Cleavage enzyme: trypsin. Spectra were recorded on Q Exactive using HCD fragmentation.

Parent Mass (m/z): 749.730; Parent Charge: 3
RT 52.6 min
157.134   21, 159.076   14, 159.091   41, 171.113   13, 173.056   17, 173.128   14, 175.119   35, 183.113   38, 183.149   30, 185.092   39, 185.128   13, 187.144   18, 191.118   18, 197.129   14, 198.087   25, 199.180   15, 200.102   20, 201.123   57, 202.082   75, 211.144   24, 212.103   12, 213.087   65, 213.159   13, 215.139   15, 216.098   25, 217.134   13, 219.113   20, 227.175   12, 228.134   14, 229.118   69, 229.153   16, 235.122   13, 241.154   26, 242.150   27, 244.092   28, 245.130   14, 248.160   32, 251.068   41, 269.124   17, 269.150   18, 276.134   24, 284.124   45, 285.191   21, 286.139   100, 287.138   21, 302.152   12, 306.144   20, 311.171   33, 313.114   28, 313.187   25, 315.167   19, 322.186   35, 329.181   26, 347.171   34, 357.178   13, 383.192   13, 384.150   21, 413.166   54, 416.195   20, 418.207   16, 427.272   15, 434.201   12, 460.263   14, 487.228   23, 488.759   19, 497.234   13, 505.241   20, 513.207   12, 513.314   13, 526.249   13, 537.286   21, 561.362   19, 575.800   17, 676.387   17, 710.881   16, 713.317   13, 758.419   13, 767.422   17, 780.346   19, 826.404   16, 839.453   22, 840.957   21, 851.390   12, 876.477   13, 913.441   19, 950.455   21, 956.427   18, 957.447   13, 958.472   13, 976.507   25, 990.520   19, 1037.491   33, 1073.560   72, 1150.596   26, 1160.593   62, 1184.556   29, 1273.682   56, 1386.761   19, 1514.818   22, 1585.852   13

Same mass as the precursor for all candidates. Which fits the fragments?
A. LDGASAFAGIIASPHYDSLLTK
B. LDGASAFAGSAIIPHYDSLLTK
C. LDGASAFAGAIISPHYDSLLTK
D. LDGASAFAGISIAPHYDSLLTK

C, namely LDGASAFAGAIISPHYDSLLTK. Matched b and y ions: 14 for A, 13 for B, 16 for C and 13 for D.

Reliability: high, 99%
Fragment matches: int GAS-H2O (198.087), int AGA (200.102), a2+ (201.123), int GAS (216.098), b2+ (229.118), y4-NH3++ (229.153), int GAI (242.150), int DGA (244.092), y2+ (248.160), int FAG (276.134), b3+ (286.139), int SAF (306.144), int AGAI (313.187), a4+ (329.181), int AFAG (347.171), b4+ (357.178), y8++ (488.759), b6-H2O+ (497.234), int PHYD (513.207), y9++ (537.286), y5+ (561.362), y6+ (676.387), y7+ (839.453), y8+ (976.507), y9+ (1073.560), y10+ (1160.593), y11+ (1273.682), y12+ (1386.761), y14+ (1514.818), y15+ (1585.852)